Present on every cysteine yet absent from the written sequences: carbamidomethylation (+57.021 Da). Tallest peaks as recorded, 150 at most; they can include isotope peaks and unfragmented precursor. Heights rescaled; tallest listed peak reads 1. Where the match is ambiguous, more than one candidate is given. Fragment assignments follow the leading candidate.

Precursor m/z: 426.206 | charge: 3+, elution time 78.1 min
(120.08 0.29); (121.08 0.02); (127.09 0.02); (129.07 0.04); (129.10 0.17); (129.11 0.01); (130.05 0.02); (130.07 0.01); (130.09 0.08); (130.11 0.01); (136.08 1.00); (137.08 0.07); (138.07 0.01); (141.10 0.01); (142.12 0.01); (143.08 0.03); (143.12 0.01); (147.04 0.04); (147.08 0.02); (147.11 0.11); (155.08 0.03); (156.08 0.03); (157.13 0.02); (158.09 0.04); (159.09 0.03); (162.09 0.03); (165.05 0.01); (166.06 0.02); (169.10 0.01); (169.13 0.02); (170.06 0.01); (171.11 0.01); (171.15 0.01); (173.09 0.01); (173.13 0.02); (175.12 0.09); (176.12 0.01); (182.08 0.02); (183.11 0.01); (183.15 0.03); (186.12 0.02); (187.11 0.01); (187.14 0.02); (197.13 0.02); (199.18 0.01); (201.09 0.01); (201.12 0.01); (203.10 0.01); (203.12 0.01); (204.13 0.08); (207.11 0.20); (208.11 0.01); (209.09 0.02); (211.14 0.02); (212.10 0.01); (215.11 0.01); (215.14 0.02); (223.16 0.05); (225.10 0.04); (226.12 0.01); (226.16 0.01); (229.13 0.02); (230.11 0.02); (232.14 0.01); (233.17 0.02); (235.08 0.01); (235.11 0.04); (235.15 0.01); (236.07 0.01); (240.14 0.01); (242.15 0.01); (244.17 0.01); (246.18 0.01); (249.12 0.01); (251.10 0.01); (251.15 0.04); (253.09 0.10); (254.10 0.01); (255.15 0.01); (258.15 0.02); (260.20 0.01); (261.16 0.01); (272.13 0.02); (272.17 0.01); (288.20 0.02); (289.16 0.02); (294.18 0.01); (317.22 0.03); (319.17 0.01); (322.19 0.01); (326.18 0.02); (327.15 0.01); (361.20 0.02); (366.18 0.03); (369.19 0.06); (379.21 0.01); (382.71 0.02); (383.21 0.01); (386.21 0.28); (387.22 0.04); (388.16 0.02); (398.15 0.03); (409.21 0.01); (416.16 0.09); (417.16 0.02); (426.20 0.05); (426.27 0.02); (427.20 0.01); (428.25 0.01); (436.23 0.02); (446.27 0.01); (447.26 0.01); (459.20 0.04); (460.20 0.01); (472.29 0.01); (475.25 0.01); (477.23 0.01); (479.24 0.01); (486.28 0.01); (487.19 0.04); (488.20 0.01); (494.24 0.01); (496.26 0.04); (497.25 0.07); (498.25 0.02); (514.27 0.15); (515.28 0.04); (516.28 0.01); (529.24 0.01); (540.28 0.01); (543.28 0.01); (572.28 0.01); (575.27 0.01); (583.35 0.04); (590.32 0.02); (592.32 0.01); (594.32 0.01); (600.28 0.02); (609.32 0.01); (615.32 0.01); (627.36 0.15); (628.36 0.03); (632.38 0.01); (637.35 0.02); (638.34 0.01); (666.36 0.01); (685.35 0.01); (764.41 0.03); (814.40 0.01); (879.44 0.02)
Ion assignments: PG-CO internal at 127.09, imm(R) at 129.11, imm(Y) at 136.08, imm(Y) iso1 at 137.08, PG internal at 155.08, y1-NH3 at 158.09, y1 at 175.12, y1 iso1 at 176.12, a2 at 207.11, PGG internal at 212.10, y2-NH3 at 215.11, HI-CO internal at 223.16, DH-CO internal at 225.10, QP internal at 226.12, y2 at 232.14, b2 at 235.11, IQ internal at 242.15, y5-NH3++ at 249.12, HI internal at 251.15, DH internal at 253.09, DH internal iso1 at 254.10, y3-NH3 at 272.13, y3 at 289.16, DHI internal at 366.18, y4-NH3 at 369.19, HIQ internal at 379.21, y7++ at 382.71, y7++ iso1 at 383.21, y4 at 386.21, y4 iso1 at 387.22, YDH internal at 416.16, YDH internal iso1 at 417.16, AYDH internal at 487.19, DHIQ internal at 494.24, y5-NH3 at 497.25, y5-NH3 iso1 at 498.25, y5 at 514.27, y5 iso1 at 515.28, y5 iso2 at 516.28, YDHI internal at 529.24, y6 at 627.36, y6 iso1 at 628.36, y7 at 764.41, y8 at 879.44
Match: YAYDHIQPGGR - confident
Modified residues: none
Molecular formula: C57H81N17O17
Explained intensity: 56%
Backbone bonds with an ion: 9 of 10
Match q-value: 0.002
From protein: Hydroxynaphthalene reductase arp2 (arp2, E9QUT3)
Residues: 131-141
Taxon: Aspergillus fumigatus
Precursor neutral mass: 1275.596 Da
Residues whose order the peaks leave open: Y1-A2

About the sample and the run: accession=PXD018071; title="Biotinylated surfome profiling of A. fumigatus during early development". The sample originates from Aspergillus fumigatus CEA10. Proteins were digested with trypsin. Measured on Q Exactive HF.